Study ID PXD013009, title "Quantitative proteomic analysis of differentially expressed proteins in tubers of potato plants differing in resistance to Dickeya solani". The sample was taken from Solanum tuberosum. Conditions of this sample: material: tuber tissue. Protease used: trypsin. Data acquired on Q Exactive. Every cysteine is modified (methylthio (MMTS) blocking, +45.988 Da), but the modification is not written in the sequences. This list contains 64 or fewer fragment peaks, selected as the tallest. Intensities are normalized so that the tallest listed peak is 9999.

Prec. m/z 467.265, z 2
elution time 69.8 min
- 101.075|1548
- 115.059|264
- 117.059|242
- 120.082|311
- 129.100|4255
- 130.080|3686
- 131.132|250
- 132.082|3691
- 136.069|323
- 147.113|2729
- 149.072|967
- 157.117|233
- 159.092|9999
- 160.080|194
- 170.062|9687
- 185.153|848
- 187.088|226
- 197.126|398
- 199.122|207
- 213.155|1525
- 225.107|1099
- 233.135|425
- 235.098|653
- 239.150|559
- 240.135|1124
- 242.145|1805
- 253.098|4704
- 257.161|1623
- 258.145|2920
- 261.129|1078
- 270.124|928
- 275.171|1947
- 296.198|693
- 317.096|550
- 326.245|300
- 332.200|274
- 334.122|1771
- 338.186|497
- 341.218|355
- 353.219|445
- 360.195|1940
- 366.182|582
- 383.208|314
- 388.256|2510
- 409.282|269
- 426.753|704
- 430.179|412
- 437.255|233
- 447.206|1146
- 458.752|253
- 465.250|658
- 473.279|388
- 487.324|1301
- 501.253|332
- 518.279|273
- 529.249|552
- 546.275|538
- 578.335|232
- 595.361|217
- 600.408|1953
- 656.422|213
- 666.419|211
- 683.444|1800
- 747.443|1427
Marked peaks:
- 147.113: y1 +K
- 275.171: y2 +Q
- 388.256: y3 +I
- 487.324: y4 +V
- 600.408: y5 +L
- 747.443: y6 +M[+15.9949]
- 334.122: b2 +WM[+15.9949]
- 447.206: b3 +L
- 546.275: b4 +V
- 257.161: y2-H2O
- 258.145: y2-NH3
- 683.444: y6-CH4SO
- 270.124: b2-CH4SO
- 383.208: b3-CH4SO
- 595.361: b5-CH4SO
- 518.279: a4
- 458.752: precursor-NH3 2+
- 326.245: int(LVI)
- 341.218: int(VIQ)
- 360.195: int(M[+15.9949]LV)
- 473.279: int(M[+15.9949]LVI)
- 159.092: imm. W
Shortlist:
1. WM[+15.9949]LVIQK, 0.99
Modified residues: oxidation on M2 | Monoisotopic mass: 932.5154 Da | Explained intensity: 44% | Bond coverage: 6 of 6 | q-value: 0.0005 | Order not fixed by the main ion series: none